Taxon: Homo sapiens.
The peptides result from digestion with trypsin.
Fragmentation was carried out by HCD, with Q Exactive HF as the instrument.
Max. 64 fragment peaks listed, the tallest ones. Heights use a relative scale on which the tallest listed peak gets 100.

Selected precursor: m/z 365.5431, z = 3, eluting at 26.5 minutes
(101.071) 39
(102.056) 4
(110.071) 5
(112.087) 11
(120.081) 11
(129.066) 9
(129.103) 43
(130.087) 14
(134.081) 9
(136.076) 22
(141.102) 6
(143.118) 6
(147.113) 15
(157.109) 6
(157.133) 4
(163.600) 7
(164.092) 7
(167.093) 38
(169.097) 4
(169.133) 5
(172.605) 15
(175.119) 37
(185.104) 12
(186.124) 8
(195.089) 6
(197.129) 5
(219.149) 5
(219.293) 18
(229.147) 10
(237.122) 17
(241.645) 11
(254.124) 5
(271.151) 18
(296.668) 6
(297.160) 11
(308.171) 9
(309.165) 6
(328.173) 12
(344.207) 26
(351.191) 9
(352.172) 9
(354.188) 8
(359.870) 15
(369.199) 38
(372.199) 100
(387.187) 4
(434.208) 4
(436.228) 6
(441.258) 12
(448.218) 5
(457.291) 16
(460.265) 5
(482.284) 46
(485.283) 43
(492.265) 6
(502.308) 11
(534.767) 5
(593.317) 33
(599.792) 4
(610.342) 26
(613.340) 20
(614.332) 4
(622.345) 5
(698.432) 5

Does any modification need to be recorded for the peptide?
Yes; carbamidomethylation on H7.

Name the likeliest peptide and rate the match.
RNTLQLH[Carbamidomethyl]R, strong

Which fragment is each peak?
101.071 (Imm-Q); 110.071 (Imm-H); 112.087 (Imm-R-17); 157.109 (y1-18); 175.119 (y1); 185.104 (y2^2); 241.645 (y3^2); 254.124 (b2-17); 271.151 (b2); 297.160 (y4-17^2); 308.171 (int LH[Carbamidomethyl]); 344.207 (a3); 351.191 (y2-18); 352.172 (y2-17); 354.188 (b3-18); 359.870 (p-17^3); 369.199 (y2); 372.199 (b3); 436.228 (int QLH[Carbamidomethyl]); 457.291 (a4); 482.284 (y3); 485.283 (b4); 593.317 (y4-17); 610.342 (y4); 613.340 (b5)

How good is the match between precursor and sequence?
By calculation the m/z is 365.5441, which means an error of -2.7 ppm.

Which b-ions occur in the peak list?
b2, b3, b4 and b5.

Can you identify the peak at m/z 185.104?
The peak at m/z 185.104 is y2^2: the last 2 residues (HR), charge 2+.

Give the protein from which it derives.
Large ribosomal subunit protein eL15 (RPL15, P61313), residues 195 to 202.